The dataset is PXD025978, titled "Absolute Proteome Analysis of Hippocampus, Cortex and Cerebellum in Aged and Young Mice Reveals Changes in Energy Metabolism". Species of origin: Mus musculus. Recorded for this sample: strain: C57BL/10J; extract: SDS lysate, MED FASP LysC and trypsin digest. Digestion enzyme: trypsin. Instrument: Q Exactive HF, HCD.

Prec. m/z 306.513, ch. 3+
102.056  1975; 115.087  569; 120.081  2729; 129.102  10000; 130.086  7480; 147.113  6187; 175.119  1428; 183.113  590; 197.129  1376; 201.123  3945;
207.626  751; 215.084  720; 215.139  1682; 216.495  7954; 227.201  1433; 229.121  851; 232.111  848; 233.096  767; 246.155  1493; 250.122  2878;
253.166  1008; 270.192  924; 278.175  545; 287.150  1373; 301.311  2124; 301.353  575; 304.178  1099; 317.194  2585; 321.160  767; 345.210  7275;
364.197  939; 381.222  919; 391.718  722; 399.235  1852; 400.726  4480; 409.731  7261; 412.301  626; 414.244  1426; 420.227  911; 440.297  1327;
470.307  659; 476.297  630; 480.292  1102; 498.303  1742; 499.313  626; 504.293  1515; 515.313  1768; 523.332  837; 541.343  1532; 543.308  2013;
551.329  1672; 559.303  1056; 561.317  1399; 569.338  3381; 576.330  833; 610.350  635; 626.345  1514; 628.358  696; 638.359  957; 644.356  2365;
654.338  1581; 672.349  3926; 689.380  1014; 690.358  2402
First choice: VELRVACK - 99%
Mods: none; Molecular formula: C39H72N12O11S; Calculated mass: 916.5164 Da; Cleavages seen: 7 of 7; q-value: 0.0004; From protein: Copine-4 (Cpne4, Q8BLR2); Organism: Mus musculus; Neutral mass: 916.517 Da; Residues the ladder does not order: none
Labelled peaks:
| m/z | ion |
|---|---|
| 102.056 | Imm-E |
| 129.102 | y1-H2O |
| 130.086 | y1-NH3 |
| 147.113 | y1 |
| 201.123 | a2 |
| 229.121 | b2 |
| 232.111 | y2-H2O |
| 233.096 | y2-NH3 |
| 250.122 | y2 |
| 321.160 | y3 |
| 345.210 | y6++ |
| 381.222 | internal ELR-H2O |
| 399.235 | internal ELR |
| 400.726 | y7-H2O++ |
| 409.731 | y7++ |
| 420.227 | y4 |
| 440.297 | internal LRVA |
| 470.307 | a4 |
| 480.292 | b4-H2O |
| 498.303 | b4 |
| 559.303 | y5-NH3 |
| 576.330 | y5 |